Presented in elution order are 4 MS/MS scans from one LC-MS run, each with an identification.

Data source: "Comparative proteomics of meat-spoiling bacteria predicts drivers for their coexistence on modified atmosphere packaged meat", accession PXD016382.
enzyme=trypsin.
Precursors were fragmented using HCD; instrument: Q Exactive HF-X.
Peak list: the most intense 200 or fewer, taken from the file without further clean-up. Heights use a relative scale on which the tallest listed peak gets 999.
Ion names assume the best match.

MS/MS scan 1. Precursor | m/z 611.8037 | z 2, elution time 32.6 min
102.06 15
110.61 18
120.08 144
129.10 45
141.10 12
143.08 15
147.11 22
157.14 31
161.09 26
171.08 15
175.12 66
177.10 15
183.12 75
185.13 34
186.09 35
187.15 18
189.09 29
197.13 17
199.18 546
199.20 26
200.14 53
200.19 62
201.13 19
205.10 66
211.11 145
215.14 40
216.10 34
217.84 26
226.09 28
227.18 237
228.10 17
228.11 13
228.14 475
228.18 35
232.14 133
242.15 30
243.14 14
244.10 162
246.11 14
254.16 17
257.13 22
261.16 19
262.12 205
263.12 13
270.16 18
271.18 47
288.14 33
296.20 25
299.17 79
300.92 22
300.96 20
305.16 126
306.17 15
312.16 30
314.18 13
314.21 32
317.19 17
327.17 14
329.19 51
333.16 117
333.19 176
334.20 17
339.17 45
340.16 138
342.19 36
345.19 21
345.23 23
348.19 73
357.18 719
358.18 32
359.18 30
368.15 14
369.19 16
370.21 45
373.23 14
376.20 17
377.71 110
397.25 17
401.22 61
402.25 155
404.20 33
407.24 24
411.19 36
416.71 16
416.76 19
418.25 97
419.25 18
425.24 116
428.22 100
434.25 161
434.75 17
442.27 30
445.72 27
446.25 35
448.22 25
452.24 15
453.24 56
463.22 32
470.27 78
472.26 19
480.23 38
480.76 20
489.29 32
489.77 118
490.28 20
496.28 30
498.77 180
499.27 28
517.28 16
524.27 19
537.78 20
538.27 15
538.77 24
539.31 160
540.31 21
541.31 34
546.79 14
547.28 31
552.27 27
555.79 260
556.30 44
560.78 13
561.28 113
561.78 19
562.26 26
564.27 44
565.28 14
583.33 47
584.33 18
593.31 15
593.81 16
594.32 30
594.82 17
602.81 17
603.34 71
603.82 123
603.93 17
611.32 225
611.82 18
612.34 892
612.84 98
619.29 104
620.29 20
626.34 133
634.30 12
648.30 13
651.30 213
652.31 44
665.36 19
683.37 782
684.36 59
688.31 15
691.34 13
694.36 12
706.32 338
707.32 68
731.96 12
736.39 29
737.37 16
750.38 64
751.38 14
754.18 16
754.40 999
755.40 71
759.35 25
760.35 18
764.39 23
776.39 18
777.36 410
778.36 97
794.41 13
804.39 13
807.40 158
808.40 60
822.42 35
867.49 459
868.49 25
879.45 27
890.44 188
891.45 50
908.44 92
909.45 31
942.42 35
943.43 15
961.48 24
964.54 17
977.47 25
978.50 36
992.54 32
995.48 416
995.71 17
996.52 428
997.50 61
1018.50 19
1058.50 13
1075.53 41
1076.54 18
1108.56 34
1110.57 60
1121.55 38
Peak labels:
y1	175.12
y3	333.19
y4	448.22
y5	562.26
y6	619.29
y7	706.32
y8	777.36
y9	890.44
y9++	445.72
y10	961.48
y11	1018.50
y12	1075.53
y12++	538.27
b2	205.10
b3	262.12
b4	333.16
b5	446.25
b6	517.28
y7-H2O	688.31
y8-H2O	759.35
y12-NH3	1058.50
a2	177.10
a4	305.16
a5	418.25
immonium F	120.08
b3 iso1	263.12
a4 iso1	306.17
y3 iso1	334.20
a5 iso1	419.25
y6 iso1	620.29
y7 iso1	707.32
y8 iso1	778.36
y9 iso1	891.45
y12 iso1	1076.54
Plausible peptides:
* FGGALASGNN[Deamidated]SAR [0.95]
Precursor mass error: +15.6 ppm | Bond coverage: 11 of 12

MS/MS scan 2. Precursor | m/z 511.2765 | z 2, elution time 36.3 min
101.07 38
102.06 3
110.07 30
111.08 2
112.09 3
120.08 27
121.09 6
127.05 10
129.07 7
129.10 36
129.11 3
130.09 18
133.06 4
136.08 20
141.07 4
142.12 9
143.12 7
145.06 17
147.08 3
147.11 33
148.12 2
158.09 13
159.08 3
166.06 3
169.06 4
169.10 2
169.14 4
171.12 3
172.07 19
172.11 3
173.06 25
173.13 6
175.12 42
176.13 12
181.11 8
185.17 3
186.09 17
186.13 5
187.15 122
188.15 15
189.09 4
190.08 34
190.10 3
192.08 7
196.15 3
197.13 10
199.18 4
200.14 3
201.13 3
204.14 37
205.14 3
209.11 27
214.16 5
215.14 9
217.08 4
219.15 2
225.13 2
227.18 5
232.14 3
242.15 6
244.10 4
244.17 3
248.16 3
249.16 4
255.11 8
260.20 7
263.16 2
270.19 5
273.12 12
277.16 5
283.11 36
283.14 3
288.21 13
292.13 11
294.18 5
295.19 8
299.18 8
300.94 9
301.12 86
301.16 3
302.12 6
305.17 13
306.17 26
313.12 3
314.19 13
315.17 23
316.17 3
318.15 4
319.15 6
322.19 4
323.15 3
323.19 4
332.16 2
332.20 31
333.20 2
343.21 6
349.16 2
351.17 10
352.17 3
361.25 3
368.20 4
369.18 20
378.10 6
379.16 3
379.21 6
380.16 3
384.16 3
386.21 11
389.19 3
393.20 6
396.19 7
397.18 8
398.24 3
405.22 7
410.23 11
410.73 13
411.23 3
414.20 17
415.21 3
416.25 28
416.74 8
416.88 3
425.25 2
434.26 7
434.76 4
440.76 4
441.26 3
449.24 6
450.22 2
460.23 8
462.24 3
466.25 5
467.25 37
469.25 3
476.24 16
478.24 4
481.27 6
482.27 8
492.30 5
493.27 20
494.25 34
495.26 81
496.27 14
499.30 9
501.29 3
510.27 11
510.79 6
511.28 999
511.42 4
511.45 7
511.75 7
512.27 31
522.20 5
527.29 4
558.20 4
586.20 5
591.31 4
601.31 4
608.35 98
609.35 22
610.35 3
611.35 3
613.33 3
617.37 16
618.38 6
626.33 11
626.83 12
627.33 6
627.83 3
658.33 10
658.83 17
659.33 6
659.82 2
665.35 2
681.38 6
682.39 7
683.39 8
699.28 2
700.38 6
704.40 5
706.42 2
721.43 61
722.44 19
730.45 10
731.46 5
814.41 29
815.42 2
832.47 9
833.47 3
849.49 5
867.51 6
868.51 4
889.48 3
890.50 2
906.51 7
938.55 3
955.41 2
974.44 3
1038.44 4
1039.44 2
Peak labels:
y1	147.11
y2	204.14
y3	332.20
y4	495.26
y5	608.35
y6	721.43
y7	849.49
y7++	425.25
y8	906.51
b2	173.06
b3	301.12
b4	414.20
b5	527.29
y1-H2O	129.10
y1-NH3	130.09
y2-H2O	186.13
y3-H2O	314.19
y3-NH3	315.17
y4-NH3	478.24
y7-NH3	832.47
y8-NH3	889.48
b3-H2O	283.11
b4-H2O	396.19
b4-NH3	397.18
a2	145.06
a3	273.12
precursor++	511.28
internal GQI	299.18
internal YQG	349.16
internal LYQ	405.22
internal LYQG	462.24
immonium Q	101.07
immonium Y	136.08
y1 iso1	148.12
y2 iso1	205.14
b3 iso1	302.12
y3-NH3 iso1	316.17
b4 iso1	415.21
y4 iso1	496.27
y5 iso1	609.35
y6 iso1	722.44
y7-NH3 iso1	833.47
Plausible peptides:
* N[Deamidated]GQILYQGK [0.99]
Precursor mass error: +14.1 ppm | Bond coverage: 8 of 8

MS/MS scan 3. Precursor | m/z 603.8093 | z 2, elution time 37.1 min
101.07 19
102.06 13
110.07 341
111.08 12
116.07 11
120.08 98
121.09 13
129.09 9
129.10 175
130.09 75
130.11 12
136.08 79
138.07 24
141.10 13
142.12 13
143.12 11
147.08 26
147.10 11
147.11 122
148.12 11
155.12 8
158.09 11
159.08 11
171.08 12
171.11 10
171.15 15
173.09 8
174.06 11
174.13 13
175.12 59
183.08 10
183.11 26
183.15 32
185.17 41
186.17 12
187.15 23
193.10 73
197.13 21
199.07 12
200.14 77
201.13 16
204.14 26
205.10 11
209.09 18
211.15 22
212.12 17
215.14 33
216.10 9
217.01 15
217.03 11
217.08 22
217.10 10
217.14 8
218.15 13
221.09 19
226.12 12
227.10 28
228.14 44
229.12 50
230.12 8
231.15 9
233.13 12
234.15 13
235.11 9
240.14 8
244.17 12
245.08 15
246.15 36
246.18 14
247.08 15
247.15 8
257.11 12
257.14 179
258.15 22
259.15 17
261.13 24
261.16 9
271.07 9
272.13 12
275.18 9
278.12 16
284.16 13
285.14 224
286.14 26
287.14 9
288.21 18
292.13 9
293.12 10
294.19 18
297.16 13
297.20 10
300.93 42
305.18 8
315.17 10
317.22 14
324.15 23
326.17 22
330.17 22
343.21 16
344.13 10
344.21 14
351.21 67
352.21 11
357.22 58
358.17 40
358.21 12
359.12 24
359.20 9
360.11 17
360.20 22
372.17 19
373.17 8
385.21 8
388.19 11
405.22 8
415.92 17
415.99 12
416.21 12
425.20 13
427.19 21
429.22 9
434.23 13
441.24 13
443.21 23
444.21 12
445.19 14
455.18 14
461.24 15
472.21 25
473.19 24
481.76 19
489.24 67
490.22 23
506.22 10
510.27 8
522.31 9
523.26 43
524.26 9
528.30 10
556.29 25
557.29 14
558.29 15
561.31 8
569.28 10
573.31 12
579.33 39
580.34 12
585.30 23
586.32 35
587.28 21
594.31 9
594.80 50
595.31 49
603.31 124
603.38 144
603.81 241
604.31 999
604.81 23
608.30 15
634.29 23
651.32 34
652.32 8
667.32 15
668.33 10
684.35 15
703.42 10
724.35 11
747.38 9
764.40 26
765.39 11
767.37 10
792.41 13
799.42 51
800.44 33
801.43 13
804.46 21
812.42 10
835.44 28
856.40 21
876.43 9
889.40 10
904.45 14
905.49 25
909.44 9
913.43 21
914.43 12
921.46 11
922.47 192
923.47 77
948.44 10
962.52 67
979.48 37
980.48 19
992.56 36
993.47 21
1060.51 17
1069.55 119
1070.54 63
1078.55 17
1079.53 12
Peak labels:
y1	147.11
y2	294.19
y3	351.21
y5	523.26
y6	651.32
y7	764.40
y8	835.44
y9	922.47
y10	1069.55
b2	285.14
b3	372.17
b4	443.21
b5	556.29
b6	684.35
b8	856.40
b9	913.43
b10	1060.51
y1-H2O	129.10
y1-NH3	130.09
y5-NH3	506.22
y6-NH3	634.29
y7-NH3	747.38
y9-H2O	904.45
b4-H2O	425.20
b6-NH3	667.32
b7-NH3	724.35
a2	257.14
a5	528.30
precursor-H2O++	594.80
internal SA	159.08
internal GF	205.10
internal FS	235.11
immonium Q	101.07
immonium H	110.07
immonium F	120.08
immonium H iso1	111.08
immonium F iso1	121.09
y1-H2O iso1	130.11
y1 iso1	148.12
a2 iso1	258.15
b2 iso1	286.14
y3 iso1	352.21
b4 iso1	444.21
y5 iso1	524.26
b5 iso1	557.29
precursor-H2O++ iso1	595.31
y6 iso1	652.32
b9 iso1	914.43
y9 iso1	923.47
y10 iso1	1070.54
Plausible peptides:
* HFSAIQGDGFK [0.99]
Precursor mass error: +17.5 ppm | Bond coverage: 9 of 10

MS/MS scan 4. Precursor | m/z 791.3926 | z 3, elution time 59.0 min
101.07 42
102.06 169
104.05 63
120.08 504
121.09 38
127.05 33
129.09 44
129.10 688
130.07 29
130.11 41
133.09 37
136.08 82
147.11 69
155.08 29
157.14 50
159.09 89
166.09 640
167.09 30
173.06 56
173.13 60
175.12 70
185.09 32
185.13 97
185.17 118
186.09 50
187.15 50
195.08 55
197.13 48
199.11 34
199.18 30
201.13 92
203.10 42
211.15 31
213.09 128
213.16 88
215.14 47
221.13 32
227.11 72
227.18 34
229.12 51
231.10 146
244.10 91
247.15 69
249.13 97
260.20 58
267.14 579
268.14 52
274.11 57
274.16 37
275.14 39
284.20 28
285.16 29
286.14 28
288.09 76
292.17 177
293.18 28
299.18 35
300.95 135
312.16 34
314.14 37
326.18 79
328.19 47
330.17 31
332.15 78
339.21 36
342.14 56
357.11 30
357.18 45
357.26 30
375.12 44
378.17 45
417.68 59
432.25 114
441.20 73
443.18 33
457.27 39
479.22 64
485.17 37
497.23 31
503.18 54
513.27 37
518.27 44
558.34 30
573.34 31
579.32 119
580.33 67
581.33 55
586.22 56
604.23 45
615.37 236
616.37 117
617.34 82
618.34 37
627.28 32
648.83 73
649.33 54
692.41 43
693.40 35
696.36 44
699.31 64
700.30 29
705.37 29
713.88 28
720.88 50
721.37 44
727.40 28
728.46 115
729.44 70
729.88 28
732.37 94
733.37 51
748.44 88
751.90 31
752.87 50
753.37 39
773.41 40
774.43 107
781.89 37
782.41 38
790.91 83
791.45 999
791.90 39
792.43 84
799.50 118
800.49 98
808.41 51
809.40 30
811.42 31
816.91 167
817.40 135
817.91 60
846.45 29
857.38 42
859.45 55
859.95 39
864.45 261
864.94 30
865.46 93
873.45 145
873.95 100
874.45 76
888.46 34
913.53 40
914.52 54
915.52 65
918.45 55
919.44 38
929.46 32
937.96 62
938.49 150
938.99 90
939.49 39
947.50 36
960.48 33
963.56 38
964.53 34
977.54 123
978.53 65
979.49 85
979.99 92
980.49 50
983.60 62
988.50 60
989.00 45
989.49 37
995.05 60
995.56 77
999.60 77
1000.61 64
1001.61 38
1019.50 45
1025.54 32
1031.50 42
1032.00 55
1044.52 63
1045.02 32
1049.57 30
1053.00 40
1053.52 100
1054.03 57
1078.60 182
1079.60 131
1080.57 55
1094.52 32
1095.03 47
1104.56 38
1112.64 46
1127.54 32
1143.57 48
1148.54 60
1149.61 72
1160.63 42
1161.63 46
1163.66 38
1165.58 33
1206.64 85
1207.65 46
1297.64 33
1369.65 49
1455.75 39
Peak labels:
y1	166.09
y2	267.14
y4	497.23
b2	292.17
b4	518.27
b5	617.34
b6	732.37
b7	918.45
b8	1019.50
b9	1148.54
b12++	752.87
b13++	816.91
b14++	873.45
b15++	937.96
b16++	988.50
y2-H2O	249.13
y3-H2O	378.17
y4-H2O	479.22
y17-H2O++	1031.50
b2-H2O	274.16
b2-NH3	275.14
b14-H2O++	864.45
b14-NH3++	864.94
b15-NH3++	929.46
b16-H2O++	979.49
b17-NH3++	1044.52
internal TET-H2O	314.14
internal PEV	326.18
internal TET	332.15
internal LDQ	357.18
internal PEVD	441.20
internal PEVDW	627.28
immonium Q	101.07
immonium E	102.06
immonium F	120.08
immonium Y	136.08
immonium W	159.09
immonium F iso1	121.09
y1 iso1	167.09
y2 iso1	268.14
b2 iso1	293.18
b5 iso1	618.34
b6 iso1	733.37
b12++ iso1	753.37
b14++ iso1	873.95
b14++ iso2	874.45
b16-H2O++ iso1	979.99
b16-H2O++ iso2	980.49
b16++ iso1	989.00
y17-H2O++ iso1	1032.00
b17-NH3++ iso1	1045.02
Plausible peptides:
* KYPEVDWTEKLDQIETETF as its M+1 isotope [0.99]
Bond coverage: 14 of 18